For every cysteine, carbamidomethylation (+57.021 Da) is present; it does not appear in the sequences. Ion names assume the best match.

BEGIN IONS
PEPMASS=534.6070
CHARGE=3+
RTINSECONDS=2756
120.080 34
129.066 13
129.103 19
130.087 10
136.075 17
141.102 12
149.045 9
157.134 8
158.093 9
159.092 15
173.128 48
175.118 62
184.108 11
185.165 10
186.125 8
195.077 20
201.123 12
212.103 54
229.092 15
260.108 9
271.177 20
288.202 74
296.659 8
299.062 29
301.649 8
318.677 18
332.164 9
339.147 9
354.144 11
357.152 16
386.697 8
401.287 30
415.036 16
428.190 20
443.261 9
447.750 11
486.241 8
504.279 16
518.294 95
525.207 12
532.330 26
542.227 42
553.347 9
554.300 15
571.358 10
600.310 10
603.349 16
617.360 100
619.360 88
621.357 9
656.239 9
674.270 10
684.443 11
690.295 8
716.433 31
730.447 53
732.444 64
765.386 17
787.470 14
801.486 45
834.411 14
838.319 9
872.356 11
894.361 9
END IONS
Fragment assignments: {"175.118": "y_1 +R", "288.202": "y_2 +L", "504.279": "y_4 +TD", "617.360": "y_5 +I", "730.447": "y_6 +L", "801.486": "y_7 +A", "229.092": "b_2 +NN", "357.152": "b_3 +Q", "428.190": "b_4 +A", "542.227": "b_5 +N", "872.356": "b_8 +MQA", "158.093": "y_1-NH3", "271.177": "y_2-NH3", "339.147": "b_3-H2O", "525.207": "b_5-NH3", "656.239": "b_6-NH3"}
Interpretation: NNQANMQALITDLR (prob. 99%)
PTMs: none | Molecular formula: C65H112N22O23S | Monoisotopic mass: 1600.7991 Da | Error: +0.0 ppm | Share of listed intensity explained: 35% | Backbone bonds with an ion: 10 of 13 | Precursor neutral mass: 1600.799 Da | Order taken from the database: M6-Q7, T11-D12

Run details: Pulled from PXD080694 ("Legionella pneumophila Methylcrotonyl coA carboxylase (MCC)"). Organisms in this study: Legionella pneumophila subsp. pneumophila and Legionella pneumophila subsp. pneumophila str. Philadelphia 1. The sample: strain: Philadelphia 1 (ATCC 33152); extract: StrepXT affinity purification, SDS-PAGE gel band. Enzyme: trypsin. These spectra were measured on Orbitrap Exploris 240.